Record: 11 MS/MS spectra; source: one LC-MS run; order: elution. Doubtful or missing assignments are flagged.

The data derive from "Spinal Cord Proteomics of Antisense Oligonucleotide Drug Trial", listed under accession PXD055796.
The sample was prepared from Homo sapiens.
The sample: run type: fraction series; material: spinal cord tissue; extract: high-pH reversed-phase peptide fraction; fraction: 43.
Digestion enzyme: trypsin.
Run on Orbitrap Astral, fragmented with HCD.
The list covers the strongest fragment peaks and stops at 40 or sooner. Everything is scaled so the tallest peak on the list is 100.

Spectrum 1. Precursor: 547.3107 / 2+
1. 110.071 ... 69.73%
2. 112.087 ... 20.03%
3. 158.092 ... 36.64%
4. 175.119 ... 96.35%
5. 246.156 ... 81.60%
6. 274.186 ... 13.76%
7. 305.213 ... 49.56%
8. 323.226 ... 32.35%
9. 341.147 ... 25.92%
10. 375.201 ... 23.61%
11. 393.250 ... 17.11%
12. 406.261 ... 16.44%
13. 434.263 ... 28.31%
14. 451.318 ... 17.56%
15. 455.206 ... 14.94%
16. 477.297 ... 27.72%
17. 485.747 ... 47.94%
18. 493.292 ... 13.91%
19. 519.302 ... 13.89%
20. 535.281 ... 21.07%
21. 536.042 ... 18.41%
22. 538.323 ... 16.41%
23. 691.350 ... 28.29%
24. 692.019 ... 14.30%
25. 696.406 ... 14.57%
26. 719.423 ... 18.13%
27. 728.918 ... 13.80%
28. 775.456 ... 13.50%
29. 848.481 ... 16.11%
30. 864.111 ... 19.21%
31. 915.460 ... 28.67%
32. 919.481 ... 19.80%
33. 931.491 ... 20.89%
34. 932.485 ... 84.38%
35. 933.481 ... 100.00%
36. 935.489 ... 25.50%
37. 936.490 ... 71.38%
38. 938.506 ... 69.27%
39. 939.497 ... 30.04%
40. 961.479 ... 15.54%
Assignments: 175.119 -> y1, 246.156 -> y2, 375.201 -> y3, 477.297 -> b2, 719.423 -> b4, 848.481 -> b5, 158.092 -> y1-NH3, 112.087 -> Imm-R-NH3, 305.213 -> tag ion
Assignment: (+304.21)-ATLEEAR
Match confidence: 45%

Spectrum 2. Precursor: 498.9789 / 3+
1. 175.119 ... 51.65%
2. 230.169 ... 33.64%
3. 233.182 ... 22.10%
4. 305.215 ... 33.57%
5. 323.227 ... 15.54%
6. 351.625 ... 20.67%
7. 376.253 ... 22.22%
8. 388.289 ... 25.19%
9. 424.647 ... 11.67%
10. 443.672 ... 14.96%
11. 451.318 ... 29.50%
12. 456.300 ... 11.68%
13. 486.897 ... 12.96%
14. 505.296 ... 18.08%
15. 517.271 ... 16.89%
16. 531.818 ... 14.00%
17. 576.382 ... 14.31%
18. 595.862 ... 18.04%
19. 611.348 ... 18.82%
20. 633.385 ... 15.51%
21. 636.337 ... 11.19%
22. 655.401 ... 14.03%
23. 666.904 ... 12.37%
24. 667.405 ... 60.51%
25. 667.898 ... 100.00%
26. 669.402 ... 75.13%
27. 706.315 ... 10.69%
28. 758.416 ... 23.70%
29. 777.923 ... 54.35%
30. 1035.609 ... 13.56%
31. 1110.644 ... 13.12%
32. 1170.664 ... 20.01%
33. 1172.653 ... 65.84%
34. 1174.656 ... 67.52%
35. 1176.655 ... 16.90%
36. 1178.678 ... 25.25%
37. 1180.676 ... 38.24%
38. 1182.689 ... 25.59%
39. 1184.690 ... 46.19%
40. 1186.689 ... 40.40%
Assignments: 175.119 -> y1, 517.271 -> y4, 758.416 -> y6, 595.862 -> b5-NH3(2+), 305.215 -> tag ion
Assignment: (+304.21)-K(+304.21)QIDNLR
Match confidence: 55%

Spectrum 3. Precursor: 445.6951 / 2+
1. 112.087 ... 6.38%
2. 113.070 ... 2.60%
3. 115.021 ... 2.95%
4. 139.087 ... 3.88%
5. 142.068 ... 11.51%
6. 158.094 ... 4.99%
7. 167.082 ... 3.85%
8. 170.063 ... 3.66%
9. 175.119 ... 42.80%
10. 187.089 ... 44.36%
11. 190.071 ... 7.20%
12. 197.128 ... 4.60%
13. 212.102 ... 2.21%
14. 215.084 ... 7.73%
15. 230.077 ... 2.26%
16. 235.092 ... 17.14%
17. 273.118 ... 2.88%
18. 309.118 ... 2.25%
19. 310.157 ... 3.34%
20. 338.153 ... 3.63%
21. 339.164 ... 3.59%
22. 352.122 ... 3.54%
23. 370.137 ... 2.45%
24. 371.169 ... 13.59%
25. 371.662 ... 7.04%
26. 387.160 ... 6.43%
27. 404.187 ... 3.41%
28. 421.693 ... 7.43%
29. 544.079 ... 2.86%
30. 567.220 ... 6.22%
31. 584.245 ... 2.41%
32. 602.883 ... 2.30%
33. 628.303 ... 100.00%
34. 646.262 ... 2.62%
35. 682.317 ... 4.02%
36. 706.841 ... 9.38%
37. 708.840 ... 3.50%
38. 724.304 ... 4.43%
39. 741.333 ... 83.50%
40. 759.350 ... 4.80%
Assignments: none made
Assignment: not identified

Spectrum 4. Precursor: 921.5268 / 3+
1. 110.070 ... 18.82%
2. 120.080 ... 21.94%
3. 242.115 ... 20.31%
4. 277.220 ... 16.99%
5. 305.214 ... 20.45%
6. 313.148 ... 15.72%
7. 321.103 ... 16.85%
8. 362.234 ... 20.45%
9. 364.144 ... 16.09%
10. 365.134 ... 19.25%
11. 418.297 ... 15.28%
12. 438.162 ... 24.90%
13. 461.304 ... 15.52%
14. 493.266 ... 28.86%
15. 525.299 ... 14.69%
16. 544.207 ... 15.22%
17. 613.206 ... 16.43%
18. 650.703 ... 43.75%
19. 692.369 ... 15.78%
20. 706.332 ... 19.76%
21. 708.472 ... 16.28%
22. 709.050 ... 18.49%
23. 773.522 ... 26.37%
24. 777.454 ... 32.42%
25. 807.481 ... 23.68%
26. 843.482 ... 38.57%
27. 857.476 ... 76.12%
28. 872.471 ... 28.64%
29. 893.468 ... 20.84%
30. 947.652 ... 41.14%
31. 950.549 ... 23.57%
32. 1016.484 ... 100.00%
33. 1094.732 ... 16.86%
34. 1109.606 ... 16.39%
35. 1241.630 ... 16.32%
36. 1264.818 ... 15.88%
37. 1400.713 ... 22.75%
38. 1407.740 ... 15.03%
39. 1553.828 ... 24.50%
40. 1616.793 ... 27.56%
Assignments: 950.549 -> y6, 418.297 -> b1, 947.652 -> b3, 1094.732 -> b4, 1264.818 -> b6, 777.454 -> b9(2+), 857.476 -> b10(2+), 120.080 -> Imm-F, 305.214 -> tag ion
Assignment: (+304.21)-LK(+304.21)PFLGSSDC(+57.02)VNQISGK(+304.21)
Match confidence: 55%

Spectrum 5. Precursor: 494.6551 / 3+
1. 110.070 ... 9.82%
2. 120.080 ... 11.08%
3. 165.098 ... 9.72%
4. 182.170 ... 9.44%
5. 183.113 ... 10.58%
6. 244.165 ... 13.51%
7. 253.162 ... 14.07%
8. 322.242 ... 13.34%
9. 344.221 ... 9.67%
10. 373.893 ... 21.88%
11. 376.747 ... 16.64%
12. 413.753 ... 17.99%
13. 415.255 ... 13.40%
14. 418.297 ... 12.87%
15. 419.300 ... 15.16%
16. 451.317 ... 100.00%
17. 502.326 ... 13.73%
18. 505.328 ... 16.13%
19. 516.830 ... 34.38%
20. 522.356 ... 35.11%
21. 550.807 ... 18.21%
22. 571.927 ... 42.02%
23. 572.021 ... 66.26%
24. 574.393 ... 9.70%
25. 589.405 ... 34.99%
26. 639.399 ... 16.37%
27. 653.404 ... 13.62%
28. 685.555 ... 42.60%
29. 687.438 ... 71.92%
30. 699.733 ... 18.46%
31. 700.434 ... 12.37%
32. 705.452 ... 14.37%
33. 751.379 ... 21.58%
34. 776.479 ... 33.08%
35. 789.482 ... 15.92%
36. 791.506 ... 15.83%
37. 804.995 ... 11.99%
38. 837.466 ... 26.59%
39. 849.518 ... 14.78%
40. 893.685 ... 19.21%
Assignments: 451.317 -> y1, 522.356 -> y2, 505.328 -> b2, 776.479 -> b5, 687.438 -> b4-H2O
Assignment: (+304.21)-SLLSAALAK(+304.21)
Match confidence: 85%
Modifications: a TMTpro tag on the N-terminus and a TMTpro tag on K9
Intensity explained: 28%
Bond coverage: 4 of 8
Protein's organism: Homo sapiens

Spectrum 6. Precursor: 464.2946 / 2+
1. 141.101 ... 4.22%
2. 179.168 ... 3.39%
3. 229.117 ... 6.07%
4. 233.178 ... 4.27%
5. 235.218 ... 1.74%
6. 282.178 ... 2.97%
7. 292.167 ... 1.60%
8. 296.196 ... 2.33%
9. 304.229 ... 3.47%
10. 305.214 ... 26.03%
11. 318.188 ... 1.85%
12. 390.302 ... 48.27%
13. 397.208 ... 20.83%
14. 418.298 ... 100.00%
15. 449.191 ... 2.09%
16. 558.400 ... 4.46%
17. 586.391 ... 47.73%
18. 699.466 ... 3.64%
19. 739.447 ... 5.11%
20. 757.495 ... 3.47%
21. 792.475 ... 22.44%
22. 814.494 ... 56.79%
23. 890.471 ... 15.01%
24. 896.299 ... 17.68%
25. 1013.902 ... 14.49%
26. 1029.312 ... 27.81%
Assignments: none made
Assignment: no confident match

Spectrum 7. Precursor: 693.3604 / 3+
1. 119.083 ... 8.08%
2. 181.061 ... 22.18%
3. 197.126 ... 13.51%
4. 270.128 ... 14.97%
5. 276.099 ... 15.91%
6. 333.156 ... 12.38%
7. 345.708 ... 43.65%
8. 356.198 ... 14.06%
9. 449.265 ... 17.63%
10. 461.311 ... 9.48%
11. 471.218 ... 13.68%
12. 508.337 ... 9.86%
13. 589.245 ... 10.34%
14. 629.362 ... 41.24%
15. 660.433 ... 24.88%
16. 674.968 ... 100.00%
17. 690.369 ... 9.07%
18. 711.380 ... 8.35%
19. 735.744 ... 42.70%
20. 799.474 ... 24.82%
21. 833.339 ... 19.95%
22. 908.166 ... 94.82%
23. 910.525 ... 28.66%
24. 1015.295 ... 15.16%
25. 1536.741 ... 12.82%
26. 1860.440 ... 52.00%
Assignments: none made
Assignment: no reliable match

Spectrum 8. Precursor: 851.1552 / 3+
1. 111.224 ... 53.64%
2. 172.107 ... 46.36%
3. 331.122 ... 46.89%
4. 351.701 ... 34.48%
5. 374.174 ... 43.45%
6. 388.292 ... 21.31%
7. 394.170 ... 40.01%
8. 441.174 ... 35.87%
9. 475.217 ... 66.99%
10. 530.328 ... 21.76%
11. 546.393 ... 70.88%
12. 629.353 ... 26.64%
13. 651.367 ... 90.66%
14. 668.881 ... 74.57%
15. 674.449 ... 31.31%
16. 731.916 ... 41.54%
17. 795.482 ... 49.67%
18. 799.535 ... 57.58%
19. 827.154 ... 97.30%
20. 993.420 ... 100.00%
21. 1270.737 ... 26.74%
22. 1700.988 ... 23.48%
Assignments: none made
Assignment: unassigned

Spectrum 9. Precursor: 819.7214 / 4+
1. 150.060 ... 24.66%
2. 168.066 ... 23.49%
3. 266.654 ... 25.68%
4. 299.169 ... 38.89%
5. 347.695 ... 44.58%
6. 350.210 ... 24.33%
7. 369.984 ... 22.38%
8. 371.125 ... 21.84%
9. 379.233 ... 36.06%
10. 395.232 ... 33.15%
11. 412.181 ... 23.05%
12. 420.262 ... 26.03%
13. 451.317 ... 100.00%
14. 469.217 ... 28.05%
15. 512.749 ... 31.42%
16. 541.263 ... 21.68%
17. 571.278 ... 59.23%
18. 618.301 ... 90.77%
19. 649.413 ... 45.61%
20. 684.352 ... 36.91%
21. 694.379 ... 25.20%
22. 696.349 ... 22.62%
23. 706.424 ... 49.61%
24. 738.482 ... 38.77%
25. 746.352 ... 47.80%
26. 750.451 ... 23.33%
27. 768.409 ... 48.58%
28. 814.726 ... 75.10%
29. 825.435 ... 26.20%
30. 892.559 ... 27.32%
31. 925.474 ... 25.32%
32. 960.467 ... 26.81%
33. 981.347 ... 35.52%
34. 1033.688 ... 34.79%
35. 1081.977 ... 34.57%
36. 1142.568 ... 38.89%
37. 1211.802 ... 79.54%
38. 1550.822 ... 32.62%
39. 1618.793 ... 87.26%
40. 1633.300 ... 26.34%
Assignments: 451.317 -> y1, 649.413 -> y9(2+), 694.379 -> b5, 825.435 -> b6
Assignment: (+304.21)-GFGGAMTDAAALNILALSPPAQNLLLK(+304.21)
Match confidence: 60%

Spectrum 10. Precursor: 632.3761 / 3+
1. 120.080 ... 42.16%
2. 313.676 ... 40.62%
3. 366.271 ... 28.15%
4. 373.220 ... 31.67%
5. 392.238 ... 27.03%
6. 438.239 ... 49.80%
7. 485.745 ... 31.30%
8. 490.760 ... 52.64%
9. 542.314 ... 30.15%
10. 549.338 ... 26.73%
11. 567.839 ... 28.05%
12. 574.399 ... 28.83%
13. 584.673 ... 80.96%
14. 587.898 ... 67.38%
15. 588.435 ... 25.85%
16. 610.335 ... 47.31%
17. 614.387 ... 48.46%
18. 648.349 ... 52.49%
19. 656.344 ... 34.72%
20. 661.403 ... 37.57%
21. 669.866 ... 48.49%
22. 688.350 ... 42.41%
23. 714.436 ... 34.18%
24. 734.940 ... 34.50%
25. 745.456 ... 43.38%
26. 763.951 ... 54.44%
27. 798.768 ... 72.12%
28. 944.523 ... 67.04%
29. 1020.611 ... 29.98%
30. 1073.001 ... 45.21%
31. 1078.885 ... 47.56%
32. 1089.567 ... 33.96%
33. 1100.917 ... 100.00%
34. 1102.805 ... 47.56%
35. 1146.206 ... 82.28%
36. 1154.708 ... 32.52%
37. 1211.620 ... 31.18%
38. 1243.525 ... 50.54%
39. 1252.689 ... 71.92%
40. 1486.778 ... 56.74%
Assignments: none made
Assignment: unidentified

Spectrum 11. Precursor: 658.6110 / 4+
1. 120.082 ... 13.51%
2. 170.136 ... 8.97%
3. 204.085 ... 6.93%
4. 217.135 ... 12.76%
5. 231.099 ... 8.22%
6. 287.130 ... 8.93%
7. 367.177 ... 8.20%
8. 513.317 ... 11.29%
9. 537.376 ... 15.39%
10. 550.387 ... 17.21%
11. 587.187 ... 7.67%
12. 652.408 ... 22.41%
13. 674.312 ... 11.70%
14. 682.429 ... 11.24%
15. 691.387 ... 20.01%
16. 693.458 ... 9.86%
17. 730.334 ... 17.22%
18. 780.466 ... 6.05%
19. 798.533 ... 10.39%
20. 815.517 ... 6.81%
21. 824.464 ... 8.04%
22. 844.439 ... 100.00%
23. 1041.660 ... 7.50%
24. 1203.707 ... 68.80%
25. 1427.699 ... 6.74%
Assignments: none made
Assignment: no reliable match